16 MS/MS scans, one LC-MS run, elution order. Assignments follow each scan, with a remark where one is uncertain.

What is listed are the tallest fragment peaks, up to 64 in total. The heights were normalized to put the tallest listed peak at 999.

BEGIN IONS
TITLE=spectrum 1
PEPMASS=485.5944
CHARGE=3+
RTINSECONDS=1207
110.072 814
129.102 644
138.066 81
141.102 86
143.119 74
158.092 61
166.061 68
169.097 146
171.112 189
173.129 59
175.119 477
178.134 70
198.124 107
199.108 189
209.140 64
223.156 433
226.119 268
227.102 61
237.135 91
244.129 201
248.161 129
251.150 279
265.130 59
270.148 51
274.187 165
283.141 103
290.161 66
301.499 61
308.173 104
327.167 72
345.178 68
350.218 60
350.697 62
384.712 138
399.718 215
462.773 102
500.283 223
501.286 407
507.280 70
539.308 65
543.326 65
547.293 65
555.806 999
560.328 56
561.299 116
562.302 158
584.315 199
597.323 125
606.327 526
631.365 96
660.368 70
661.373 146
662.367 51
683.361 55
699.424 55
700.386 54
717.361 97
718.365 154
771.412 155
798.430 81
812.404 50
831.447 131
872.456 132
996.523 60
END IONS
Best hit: N[Deamidated]KTPALEGSPQRR, probability 98%
Labelled peaks:
y1-NH3	158.092
y1	175.119
b2-H2O	226.119
b2-NH3	227.102
b2	244.129
TPA internal	270.148
b3-H2O	327.167
b3	345.178
y6^2+	350.697
y9^2+	507.280
y4-NH3	539.308
y10-NH3^2+	547.293
y10^2+	555.806
y11-H2O^2+	597.323
y11^2+	606.327
y12-H2O^2+	661.373
y6-NH3	683.361
y6	700.386
y9-NH3	996.523

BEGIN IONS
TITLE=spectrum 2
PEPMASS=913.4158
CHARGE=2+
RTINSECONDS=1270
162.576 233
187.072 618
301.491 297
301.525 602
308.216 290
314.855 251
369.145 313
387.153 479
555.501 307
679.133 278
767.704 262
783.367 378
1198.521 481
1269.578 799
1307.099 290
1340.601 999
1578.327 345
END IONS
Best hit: EAGEVAADDK[Carbamidomethyl]TAESGYR, probability 30%; else EAGEVAADD[Carbamidomethyl]KTAESGYR, probability 5%; else another sequence or form, probability 65%
Labelled peaks for the first candidate:
GE internal	187.072
b4-H2O	369.145
b4	387.153
y7	783.367
y11	1269.578

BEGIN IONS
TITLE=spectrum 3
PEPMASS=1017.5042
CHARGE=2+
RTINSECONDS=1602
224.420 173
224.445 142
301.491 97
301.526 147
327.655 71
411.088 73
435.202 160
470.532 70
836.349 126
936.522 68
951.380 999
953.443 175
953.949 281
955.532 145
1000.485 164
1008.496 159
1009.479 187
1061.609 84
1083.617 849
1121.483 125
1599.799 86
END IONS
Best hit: YRDGSQEN[Deamidated]GIPREEALAK, probability 60%; else another sequence or form, probability 40%
Labelled peaks:
b3	435.202
b7	836.349
b8	951.380
parent-H2O^2+	1008.496
y10	1083.617
b10	1121.483
y15	1599.799

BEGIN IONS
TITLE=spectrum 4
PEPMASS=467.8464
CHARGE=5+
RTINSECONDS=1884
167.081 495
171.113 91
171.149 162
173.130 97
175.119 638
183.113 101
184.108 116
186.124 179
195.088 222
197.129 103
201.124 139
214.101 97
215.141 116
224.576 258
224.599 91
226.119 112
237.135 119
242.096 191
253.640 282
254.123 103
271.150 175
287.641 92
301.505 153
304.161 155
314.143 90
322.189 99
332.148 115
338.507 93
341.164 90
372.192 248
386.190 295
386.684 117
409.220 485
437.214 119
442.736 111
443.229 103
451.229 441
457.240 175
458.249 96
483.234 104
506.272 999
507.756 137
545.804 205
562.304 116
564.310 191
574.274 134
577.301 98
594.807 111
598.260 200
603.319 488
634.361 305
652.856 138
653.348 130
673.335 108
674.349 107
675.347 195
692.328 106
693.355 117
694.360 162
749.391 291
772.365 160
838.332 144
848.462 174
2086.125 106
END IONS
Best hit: QMVVHGHIEVN[Deamidated]GGKVDKPSFR, probability 90%
Labelled peaks:
y1	175.119
GK internal	186.124
HG internal	195.088
VH internal	237.135
b2-H2O	242.096
y4^2+	253.640
y2	322.189
HGH internal	332.148
b3-H2O	341.164
b7-H2O^2+	386.190
b7-NH3^2+	386.684
y3	409.220
GHIE internal	437.214
b8-H2O^2+	442.736
b8-NH3^2+	443.229
y4	506.272
y10^2+	545.804
y11-NH3^2+	594.807
y11^2+	603.319
y5	634.361
y12^2+	652.856
y6	749.391
y7	848.462

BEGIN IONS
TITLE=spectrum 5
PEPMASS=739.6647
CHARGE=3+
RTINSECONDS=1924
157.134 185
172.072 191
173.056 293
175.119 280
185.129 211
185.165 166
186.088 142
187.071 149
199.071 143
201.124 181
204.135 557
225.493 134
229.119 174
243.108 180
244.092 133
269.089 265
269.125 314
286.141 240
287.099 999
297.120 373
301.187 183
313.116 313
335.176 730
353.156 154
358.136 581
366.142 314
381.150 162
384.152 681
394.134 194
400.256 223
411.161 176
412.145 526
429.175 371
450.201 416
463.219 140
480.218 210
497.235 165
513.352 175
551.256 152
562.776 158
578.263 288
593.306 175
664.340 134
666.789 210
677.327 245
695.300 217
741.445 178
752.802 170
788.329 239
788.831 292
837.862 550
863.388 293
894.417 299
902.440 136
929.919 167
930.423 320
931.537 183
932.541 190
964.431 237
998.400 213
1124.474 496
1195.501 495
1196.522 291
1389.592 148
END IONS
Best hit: DGNAAIVADGHAC[Carbamidomethyl]TGEVQDMGK at M+1, probability 99%
Labelled peaks:
AI-CO internal	157.134
GN internal	172.072
b2	173.056
AI internal	185.129
NA internal	186.088
AD internal	187.071
EV-CO internal	201.124
y2	204.135
EV internal	229.119
GNA internal	243.108
QD internal	244.092
b3-H2O	269.089
VAD internal	286.141
b3	287.099
y3	335.176
b4	358.136
ADGH internal	381.150
b5-H2O	411.161
b5-NH3	412.145
b5	429.175
y4	450.201
y5	578.263
y12^2+	666.789
y6	677.327
y13^2+	695.300
y14^2+	752.802
y15^2+	788.329
y15^2+ isotope	788.831
y16^2+	837.862
y8	863.388
y17^2+	894.417
y18^2+	929.919
y18^2+ isotope	930.423
y9	964.431
b20-NH3^2+	998.400
y10	1124.474
y11	1195.501
y13	1389.592

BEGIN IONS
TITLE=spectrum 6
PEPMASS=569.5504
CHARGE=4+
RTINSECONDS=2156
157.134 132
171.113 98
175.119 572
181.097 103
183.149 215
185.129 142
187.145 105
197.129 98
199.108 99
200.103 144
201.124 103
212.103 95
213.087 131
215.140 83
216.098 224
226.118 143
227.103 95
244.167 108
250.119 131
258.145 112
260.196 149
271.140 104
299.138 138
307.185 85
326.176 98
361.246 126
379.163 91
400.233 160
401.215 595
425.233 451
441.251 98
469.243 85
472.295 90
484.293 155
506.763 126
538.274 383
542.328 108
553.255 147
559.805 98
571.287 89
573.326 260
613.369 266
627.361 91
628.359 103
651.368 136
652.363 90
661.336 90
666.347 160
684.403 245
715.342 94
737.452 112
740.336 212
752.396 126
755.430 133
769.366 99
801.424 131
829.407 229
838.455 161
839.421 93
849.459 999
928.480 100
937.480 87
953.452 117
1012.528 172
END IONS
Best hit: KTIAQAAAQTNYYPTIHPER at M+2, probability 98%
Labelled peaks:
IA-CO internal	157.134
PT-CO internal	171.113
y1	175.119
PT-H2O internal	181.097
IA internal	185.129
TI-CO internal	187.145
TI-H2O internal	197.129
PT internal	199.108
AQ internal	200.103
TI internal	215.140
TN internal	216.098
PE internal	227.103
AQA internal	271.140
b6^2+	307.185
y5^2+	326.176
TNY internal	379.163
y3	401.215
y7^2+	425.233
y8^2+	506.763
y4	538.274
b5	542.328
b6	613.369
y5	651.368
b7	684.403
y6	752.396
b8	755.430
y7	849.459
b17-NH3^2+	928.480
y8	1012.528

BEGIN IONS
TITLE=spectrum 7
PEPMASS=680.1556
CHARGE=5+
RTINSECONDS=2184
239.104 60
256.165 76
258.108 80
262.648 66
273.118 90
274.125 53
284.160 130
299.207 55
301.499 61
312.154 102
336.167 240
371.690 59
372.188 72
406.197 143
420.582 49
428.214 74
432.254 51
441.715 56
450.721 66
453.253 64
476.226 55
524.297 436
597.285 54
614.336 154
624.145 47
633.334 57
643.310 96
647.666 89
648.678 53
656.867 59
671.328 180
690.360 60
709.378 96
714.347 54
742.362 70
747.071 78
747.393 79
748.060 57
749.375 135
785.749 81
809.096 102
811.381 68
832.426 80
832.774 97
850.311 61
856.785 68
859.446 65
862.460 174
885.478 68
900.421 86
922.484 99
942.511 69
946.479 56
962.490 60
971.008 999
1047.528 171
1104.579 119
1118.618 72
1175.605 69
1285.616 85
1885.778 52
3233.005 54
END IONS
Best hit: RAPAGAM[Oxidation]ASAAADLGKPGPEAYVPGHGRPSLPGPR at M+1, probability 90%
Labelled peaks:
AAD internal	258.108
b6^2+	262.648
LGK internal	299.207
b7^2+	336.167
b8^2+	371.690
b9-H2O^2+	406.197
b10-H2O^2+	441.715
b10^2+	450.721
b5	453.253
b6	524.297
y12^2+	614.336
y19^3+	647.666
b7	671.328
y20^3+	690.360
y21^3+	709.378
b8	742.362
y22^3+	747.071
y24^3+	809.096
b9-H2O	811.381
y25^3+	832.774
y27^3+	885.478
b10	900.421
y18^2+	922.484
y19-NH3^2+	962.490
y19^2+	971.008

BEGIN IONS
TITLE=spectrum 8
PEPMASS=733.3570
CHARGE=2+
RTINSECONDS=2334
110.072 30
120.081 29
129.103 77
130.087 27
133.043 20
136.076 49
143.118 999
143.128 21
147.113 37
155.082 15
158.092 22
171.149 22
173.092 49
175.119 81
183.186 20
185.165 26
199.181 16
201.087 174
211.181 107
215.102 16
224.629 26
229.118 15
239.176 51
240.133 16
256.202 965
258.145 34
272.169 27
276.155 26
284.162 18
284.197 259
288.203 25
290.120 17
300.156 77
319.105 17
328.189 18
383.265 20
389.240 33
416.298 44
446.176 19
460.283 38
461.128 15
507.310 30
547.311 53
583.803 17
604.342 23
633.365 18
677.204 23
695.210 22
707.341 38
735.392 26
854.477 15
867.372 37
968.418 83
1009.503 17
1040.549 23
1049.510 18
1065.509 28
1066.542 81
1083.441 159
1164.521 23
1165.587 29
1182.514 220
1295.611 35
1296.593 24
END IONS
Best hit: [Carbamidomethyl]-LLVDTC[Carbamidomethyl]C[Carbamidomethyl]SALEK, probability 85%; else another sequence or form, probability 15%
Labelled peaks:
y1-H2O	129.103
y1-NH3	130.087
immonium C(cam)	133.043
a1	143.118
y1	147.113
VD internal	215.102
a2	256.202
y2-H2O	258.145
y2	276.155
b2	284.197
C[Carbamidomethyl]SA internal	319.105
LVD internal	328.189
b3	383.265
y3	389.240
y4	460.283
y5	547.311
y6	707.341
y7	867.372
y8	968.418
y9	1083.441
y10	1182.514
y11	1295.611

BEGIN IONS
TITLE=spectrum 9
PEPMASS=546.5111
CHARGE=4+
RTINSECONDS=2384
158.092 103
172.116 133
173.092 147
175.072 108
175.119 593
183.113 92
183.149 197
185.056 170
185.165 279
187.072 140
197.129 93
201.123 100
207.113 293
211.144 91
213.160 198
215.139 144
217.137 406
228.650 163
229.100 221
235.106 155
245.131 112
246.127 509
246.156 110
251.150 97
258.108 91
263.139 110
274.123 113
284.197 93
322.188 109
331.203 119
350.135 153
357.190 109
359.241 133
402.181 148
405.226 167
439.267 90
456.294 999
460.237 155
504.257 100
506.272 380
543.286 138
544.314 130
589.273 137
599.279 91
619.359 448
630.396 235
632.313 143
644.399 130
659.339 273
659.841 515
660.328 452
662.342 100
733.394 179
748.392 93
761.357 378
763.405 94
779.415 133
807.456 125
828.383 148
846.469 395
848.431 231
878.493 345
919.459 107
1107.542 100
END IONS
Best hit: C[Carbamidomethyl]LQLHGGYGFMNE[Carbamidomethyl]YPIAR, probability 40%; else C[Carbamidomethyl]LQLH[Carbamidomethyl]GGYGFMNEYPIAR, probability 20%; else C[Carbamidomethyl]LQLHGGYGFM[Carbamidomethyl]NEYPIAR, probability 10%; else another sequence or form, probability 30%
Labelled peaks for the first candidate:
y1-NH3	158.092
y1	175.119
y4^2+	228.650
a2	246.127
y2	246.156
b2	274.123
y3	359.241
b3	402.181
y4-NH3	439.267
y4	456.294
y7^2+	460.237
y5	619.359
y7	919.459

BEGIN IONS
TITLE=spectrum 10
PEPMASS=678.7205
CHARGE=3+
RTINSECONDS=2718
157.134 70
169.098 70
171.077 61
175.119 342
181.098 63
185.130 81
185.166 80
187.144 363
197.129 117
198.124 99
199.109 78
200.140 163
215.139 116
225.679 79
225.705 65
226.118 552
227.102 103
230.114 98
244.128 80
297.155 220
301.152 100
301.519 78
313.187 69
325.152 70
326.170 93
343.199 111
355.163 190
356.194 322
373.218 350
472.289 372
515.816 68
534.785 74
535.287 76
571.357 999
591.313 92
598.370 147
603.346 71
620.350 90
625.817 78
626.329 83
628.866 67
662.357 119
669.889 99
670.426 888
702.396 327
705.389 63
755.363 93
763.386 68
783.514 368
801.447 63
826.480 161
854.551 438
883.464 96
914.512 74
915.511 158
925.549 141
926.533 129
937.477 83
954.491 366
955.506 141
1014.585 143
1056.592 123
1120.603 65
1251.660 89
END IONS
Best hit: AKPEQLTDAPQALVVVPTR at M+1, probability 99%
Labelled peaks:
AL-CO internal	157.134
AP internal	169.098
y1	175.119
PT-H2O internal	181.098
AL internal	185.130
LT-CO internal	187.144
VP internal	197.129
PQ-CO internal	198.124
PT internal	199.109
b2	200.140
LT internal	215.139
PQ internal	226.118
PE internal	227.102
APQ internal	297.155
QAL internal	313.187
QLT internal	343.199
PEQ internal	355.163
y3-NH3	356.194
y3	373.218
y4	472.289
y5	571.357
b12^2+	625.817
y6	670.426
y7	783.514
y8	854.551
b8	883.464
b9-NH3	937.477
b9	954.491

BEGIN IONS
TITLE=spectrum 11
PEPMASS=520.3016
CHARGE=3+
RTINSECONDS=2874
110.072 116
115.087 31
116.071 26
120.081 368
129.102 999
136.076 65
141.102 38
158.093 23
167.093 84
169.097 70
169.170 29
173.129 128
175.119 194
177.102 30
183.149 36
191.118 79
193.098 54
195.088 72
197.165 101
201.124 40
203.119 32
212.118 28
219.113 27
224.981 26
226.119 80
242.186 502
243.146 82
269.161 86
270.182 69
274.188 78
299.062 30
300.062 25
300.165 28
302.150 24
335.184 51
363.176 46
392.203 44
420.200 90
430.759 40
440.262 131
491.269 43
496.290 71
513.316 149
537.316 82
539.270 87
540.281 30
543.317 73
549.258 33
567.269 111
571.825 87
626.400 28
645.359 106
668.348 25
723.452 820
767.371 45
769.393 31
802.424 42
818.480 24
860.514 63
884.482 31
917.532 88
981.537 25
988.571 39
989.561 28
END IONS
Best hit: [Carbamidomethyl]-VIFGPAGHPLPQLR, probability 65%; else another sequence or form, probability 35%
Labelled peaks:
immonium H	110.072
immonium F	120.081
a1	129.102
PA-CO internal	141.102
y1-NH3	158.093
GH-CO internal	167.093
PA internal	169.097
y1	175.119
GH internal	195.088
PQ internal	226.119
a2	242.186
b2	270.182
FGP internal	302.150
PAGH internal	363.176
y7^2+	430.759
y4-NH3	496.290
y4	513.316
y10^2+	543.317
y11^2+	571.825
y5	626.400
y12^2+	645.359
y6	723.452
y7	860.514
y8	917.532
y9	988.571

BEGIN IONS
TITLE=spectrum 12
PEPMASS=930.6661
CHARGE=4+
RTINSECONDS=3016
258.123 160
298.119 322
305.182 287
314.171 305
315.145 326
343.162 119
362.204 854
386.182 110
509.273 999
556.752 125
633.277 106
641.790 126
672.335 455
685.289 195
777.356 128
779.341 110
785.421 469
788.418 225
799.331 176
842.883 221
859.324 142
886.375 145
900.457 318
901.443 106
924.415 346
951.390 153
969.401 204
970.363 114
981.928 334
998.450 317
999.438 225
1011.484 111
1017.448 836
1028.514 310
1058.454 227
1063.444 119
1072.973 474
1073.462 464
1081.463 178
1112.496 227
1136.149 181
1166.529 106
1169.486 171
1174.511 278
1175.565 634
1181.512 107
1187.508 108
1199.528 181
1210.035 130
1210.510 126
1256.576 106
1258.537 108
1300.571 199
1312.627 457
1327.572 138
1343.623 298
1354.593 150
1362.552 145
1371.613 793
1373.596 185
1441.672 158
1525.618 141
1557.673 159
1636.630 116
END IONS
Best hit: IAEPDRSNDNSTAWQADYDQEHFQDLYFGTGK at M+1, probability 99%
Labelled peaks:
AW internal	258.123
y3	305.182
b3	314.171
WQ internal	315.145
y4	362.204
AWQ internal	386.182
y5	509.273
b10^2+	556.752
b12-H2O^2+	641.790
y6	672.335
PDRSND internal	685.289
b14^2+	779.341
y7	785.421
y14^2+	842.883
y15^2+	924.415
y16^2+	981.928
b9	998.450
y9-NH3	1011.484
y17^2+	1017.448
y9	1028.514
y18-NH3^2+	1072.973
y18^2+	1081.463
b10	1112.496
y19^2+	1174.511
y10	1175.565
b11-H2O	1181.512
b11	1199.528
y20^2+	1210.035
b12	1300.571
y11	1312.627
a13	1343.623
b13-NH3	1354.593
b13	1371.613
y12	1441.672

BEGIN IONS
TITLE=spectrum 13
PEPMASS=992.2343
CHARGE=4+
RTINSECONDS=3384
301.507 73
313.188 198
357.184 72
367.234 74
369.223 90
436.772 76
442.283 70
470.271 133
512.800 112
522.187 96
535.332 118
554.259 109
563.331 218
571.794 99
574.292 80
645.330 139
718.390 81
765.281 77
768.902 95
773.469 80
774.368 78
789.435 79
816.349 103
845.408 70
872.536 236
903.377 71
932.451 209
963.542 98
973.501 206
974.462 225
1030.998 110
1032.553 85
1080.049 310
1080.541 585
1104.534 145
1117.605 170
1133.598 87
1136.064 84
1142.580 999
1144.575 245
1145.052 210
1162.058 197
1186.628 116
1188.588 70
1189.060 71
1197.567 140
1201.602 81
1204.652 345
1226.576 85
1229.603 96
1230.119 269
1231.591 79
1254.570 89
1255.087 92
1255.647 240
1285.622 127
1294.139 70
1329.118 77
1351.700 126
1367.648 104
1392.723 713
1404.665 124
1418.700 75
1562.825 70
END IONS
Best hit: unidentified

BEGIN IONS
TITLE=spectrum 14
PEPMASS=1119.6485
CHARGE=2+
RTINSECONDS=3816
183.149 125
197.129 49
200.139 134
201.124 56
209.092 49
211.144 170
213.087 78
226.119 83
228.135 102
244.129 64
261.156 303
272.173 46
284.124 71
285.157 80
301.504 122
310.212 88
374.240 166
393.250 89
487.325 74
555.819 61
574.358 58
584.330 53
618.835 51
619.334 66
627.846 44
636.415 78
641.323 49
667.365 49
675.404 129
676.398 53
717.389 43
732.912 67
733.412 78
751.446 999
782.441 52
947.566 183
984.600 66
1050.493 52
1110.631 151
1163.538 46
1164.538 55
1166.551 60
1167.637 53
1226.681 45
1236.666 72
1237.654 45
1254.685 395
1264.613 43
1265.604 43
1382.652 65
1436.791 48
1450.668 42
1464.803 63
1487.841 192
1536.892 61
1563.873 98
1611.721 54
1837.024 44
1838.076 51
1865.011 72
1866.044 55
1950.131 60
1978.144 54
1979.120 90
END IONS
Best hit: no reliable match

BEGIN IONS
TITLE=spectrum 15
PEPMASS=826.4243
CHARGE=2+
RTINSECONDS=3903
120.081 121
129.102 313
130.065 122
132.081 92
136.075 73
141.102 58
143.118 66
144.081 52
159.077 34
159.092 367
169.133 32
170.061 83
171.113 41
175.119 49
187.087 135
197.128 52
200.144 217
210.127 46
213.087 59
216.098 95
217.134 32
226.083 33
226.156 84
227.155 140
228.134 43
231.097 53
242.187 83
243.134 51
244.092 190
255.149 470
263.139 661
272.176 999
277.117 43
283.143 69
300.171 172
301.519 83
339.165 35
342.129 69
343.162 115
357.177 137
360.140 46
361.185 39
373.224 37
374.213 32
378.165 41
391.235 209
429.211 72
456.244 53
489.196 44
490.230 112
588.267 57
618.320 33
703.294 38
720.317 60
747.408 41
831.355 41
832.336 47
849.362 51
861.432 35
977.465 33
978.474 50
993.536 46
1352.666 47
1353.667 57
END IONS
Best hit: WIETEFVNEIKPF, probability 99%
Labelled peaks:
immonium F	120.081
immonium W	159.092
y2	263.139
a2	272.176
b2	300.171
NEI-H2O internal	339.165
ETE-H2O internal	342.129
VNE internal	343.162
NEI internal	357.177
ETE internal	360.140
FVN internal	361.185
y3-H2O	373.224
y6^2+	374.213
TEF internal	378.165
y3	391.235
b3	429.211
VNEI internal	456.244
EFVN internal	490.230
y6	747.408
y8	993.536
y11	1352.666
y11 isotope	1353.667

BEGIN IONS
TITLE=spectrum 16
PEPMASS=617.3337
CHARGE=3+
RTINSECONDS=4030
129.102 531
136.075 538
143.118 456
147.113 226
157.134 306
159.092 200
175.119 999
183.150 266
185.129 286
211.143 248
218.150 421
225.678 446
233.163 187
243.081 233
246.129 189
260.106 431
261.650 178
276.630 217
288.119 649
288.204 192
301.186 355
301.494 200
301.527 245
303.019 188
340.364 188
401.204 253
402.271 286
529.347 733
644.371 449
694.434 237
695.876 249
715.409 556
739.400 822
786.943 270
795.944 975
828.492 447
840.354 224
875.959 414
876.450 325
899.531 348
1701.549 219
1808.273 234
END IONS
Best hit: VC[Carbamidomethyl]LSGLDAIALADQLIR with a sodium ion in place of a proton (+21.982 Da); the site is not settled, probability 90%
Labelled peaks:
AI-CO internal	157.134
y1	175.119
AI internal	185.129
b2	260.106
y2	288.204
y4	529.347
y5	644.371
y6	715.409
y14^2+	739.400
y15-H2O^2+	786.943
y15^2+	795.944
y7	828.492
y16^2+	875.959
y8	899.531

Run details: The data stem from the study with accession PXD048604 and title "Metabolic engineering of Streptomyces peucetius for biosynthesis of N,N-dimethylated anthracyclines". The sample is from Streptomyces peucetius subsp. caesius. Peptides were produced with trypsin as the protease. Fragment spectra were generated by HCD and measured on Q Exactive HF.